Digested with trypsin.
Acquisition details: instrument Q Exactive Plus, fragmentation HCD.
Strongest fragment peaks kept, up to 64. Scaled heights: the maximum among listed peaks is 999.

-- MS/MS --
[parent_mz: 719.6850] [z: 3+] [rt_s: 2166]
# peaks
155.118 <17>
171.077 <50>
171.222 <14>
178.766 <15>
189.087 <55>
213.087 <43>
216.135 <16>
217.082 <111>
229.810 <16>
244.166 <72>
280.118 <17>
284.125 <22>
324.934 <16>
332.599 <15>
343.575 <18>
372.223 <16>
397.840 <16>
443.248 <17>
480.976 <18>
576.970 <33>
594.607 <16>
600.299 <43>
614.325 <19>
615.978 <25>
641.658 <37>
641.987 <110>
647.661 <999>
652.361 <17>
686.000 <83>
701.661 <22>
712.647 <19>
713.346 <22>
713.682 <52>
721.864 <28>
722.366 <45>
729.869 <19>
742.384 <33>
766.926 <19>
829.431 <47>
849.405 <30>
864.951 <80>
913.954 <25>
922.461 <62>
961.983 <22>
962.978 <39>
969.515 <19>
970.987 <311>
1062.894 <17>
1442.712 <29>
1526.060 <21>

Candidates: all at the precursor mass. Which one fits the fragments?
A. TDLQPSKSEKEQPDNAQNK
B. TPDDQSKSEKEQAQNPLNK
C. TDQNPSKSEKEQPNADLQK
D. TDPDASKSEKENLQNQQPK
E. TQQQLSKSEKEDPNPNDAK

D
The b and y ions that match come to 3 for A, 2 for B, 2 for C, 12 for D and 0 for E.

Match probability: 99%
Peaks accounted for: 189.09 [a2], 217.08 [b2], 244.17 [y2], 284.13 [internal PDA], 372.22 [y3], 614.33 [y5], 647.66 [y17+++], 686.00 [y18+++], 713.35 [y12-NH3++], 713.68 [precursor-H2O+++], 721.86 [y12++], 722.37 [y12++ iso1], 742.38 [y6], 829.43 [y14++], 864.95 [y15++], 913.95 [y16-NH3++], 922.46 [y16++], 961.98 [y17-H2O++], 969.52 [y8], 970.99 [y17++], 1442.71 [y12]